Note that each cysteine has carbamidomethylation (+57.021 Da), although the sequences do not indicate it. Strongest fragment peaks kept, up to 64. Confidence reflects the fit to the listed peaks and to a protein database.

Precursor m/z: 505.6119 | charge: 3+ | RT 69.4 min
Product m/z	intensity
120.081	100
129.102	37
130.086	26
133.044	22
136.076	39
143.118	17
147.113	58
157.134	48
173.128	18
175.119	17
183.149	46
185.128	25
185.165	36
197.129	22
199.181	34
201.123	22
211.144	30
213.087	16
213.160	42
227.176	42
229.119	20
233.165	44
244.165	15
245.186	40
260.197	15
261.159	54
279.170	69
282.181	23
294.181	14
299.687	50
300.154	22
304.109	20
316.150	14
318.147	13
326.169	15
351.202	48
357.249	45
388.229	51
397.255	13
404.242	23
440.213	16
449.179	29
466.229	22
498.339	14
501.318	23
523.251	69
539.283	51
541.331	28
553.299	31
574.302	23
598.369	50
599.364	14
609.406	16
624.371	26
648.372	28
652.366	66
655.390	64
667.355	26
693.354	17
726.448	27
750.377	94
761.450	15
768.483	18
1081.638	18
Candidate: VPVENLLGGLGN[+0.9840]GFK - 99%
Theoretical neutral mass: 1513.8140 Da
Matched intensity: 34%
Cleavages seen: 10 of 14
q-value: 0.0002
Taxon: Psylliodes chrysocephalus
Neutral mass: 1513.814 Da
Fragment matches: 120.081 = imm(F) | 129.102 = y1-H2O | 130.086 = y1-NH3 | 147.113 = y1 | 197.129 = b2 | 294.181 = y2 | 326.169 = int. PVE | 351.202 = y3 | 440.213 = int. PVEN | 466.229 = y4 | 523.251 = y5 | 539.283 = b5 | 553.299 = int. PVENL | 624.371 = a6 | 652.366 = b6 | 693.354 = y7 | 750.377 = y8

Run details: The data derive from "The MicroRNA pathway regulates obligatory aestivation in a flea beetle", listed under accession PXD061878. Sample: Psylliodes chrysocephalus. Sample details: material: whole body, adult females (pool of 4). Proteins were proteolysed with trypsin. Precursors were fragmented using HCD; instrument: Q Exactive.